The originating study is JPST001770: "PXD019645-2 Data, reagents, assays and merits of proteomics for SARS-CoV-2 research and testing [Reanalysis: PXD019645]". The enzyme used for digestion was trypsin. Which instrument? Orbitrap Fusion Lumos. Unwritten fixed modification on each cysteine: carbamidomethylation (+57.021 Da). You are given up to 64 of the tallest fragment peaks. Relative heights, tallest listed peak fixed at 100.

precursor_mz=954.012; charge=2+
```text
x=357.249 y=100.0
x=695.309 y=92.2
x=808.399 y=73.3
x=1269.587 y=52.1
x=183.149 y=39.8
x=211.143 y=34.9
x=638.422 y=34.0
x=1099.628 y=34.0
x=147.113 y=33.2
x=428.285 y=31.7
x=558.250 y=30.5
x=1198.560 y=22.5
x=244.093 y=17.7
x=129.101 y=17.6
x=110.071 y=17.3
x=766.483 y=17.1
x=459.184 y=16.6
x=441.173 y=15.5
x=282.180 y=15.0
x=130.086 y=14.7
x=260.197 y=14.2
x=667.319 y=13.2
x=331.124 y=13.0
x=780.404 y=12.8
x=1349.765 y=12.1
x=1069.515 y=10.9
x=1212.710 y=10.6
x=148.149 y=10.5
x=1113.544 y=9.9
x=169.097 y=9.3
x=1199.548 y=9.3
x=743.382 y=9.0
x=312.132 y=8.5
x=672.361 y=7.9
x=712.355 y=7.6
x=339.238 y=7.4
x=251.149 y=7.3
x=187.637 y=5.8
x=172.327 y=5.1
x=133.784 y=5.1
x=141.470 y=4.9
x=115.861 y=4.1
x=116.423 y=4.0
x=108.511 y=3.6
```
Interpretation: [Acetyl]-SGGSQVHIFWGAPIAPLK - 99%
Mods: acetylation on the N-terminus
Elemental formula: C90H135N23O23
Monoisotopic mass: 1906.0101 Da
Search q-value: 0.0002
Observed mass: 1906.009 Da
Residues the ladder does not order: S1-G3, F9-W10, P13-I14
Ion assignments:
```text
x=357.249 y=100.0 (y3)
x=695.309 y=92.2 (b7)
x=808.399 y=73.3 (b8)
x=1269.587 y=52.1 (b12)
x=183.149 y=39.8 (int. PI-CO)
x=211.143 y=34.9 (int. PI)
x=638.422 y=34.0 (y6)
x=1099.628 y=34.0 (y10)
x=147.113 y=33.2 (y1)
x=428.285 y=31.7 (y4)
x=558.250 y=30.5 (b6)
x=1198.560 y=22.5 (b11)
x=244.093 y=17.7 (b3)
x=129.101 y=17.6 (y1-H2O)
x=110.071 y=17.3 (immonium H)
x=766.483 y=17.1 (y8)
x=459.184 y=16.6 (b5)
x=441.173 y=15.5 (b5-H2O)
x=282.180 y=15.0 (int. API)
x=130.086 y=14.7 (y1-NH3)
x=260.197 y=14.2 (y2)
x=667.319 y=13.2 (a7)
x=331.124 y=13.0 (b4)
x=780.404 y=12.8 (?)
x=1349.765 y=12.1 (y12)
x=1069.515 y=10.9 (?)
x=1212.710 y=10.6 (y11)
x=148.149 y=10.5 (?)
x=1113.544 y=9.9 (?)
x=169.097 y=9.3 (int. AP)
x=1199.548 y=9.3 (?)
x=743.382 y=9.0 (?)
x=312.132 y=8.5 (?)
x=672.361 y=7.9 (?)
x=712.355 y=7.6 (?)
x=339.238 y=7.4 (y3-H2O)
x=251.149 y=7.3 (int. HI)
x=187.637 y=5.8 (?)
x=172.327 y=5.1 (?)
x=133.784 y=5.1 (?)
x=141.470 y=4.9 (?)
x=115.861 y=4.1 (?)
x=116.423 y=4.0 (?)
x=108.511 y=3.6 (?)
```